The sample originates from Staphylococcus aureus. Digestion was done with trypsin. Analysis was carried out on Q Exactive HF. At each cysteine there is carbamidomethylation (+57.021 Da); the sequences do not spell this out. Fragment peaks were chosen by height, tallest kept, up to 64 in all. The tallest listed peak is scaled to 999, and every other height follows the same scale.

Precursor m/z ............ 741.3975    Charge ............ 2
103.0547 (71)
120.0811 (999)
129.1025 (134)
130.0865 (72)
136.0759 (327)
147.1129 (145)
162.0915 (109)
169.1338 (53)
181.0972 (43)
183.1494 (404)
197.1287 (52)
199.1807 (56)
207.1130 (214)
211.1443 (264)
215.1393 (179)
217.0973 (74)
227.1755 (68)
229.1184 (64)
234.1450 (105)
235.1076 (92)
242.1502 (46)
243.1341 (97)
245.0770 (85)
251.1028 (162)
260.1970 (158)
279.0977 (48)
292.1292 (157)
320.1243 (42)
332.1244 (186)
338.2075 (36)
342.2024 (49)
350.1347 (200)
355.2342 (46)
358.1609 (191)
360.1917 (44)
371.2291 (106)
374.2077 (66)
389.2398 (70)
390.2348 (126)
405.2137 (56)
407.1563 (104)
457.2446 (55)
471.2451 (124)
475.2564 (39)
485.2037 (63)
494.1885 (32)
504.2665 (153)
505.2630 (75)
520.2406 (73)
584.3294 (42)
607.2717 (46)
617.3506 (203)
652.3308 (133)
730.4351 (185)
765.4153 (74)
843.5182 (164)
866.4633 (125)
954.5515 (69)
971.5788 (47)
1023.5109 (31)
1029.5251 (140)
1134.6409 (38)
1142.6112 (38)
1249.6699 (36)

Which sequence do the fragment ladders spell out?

Precursor at m/z 741.3975 and 2+, hence neutral mass 1480.780 Da.

y series | from C-terminus | start H2O + H+ (19.018):
y1 147.1129: +128.0951 = K
y2 234.1450: +87.0321 = S
y(n) 390.2348: +156.0898 = a gap that could be R, or G + V
y(n) 505.2630: +115.0282 = D
y(n) 652.3308: +147.0678 = F
y(n) 765.4153: +113.0845 = L/I
y(n) 866.4633: +101.0480 = T
y(n) 1029.5251: +163.0618 = Y
y(n) 1142.6112: +113.0861 = L/I
What remains between the final y ion and the whole peptide (MH+)? 339.18 = an unread stretch

These steps get as far as (339.18 Da)LYTLFD(156.0898 Da)SK, leaving the gaps open. Each L may be isoleucine.

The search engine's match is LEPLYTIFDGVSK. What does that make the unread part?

The gap of 339.18 is LEP, calculated 339.179.
The gap of 156.0898 is GV, calculated 156.090.
The peptide's calculated mass is 1480.781 Da.

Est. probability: 0.99
Fragment assignments: imm F (120.0811), y1-18 (129.1025), y1-17 (130.0865), imm Y (136.0759), y1 (147.1129), a2 (215.1393), y2 (234.1450), b2 (243.1341), int(FDG) (320.1243), y7-18^2+ (374.2077), y4 (390.2348), int(PLYT) (475.2564), y5 (505.2630), y6 (652.3308), y7 (765.4153), y8 (866.4633), y9 (1029.5251), y10 (1142.6112)
Likely interfering peptide: FSDYQLILDELK [z=2] - b2 (235.1076), y2 (260.1970), b3 (350.1347), y3 (389.2398), y4 (504.2665), y5 (617.3506), y6 (730.4351), y7 (843.5182), y8 (971.5788), y9 (1134.6409), y10 (1249.6699)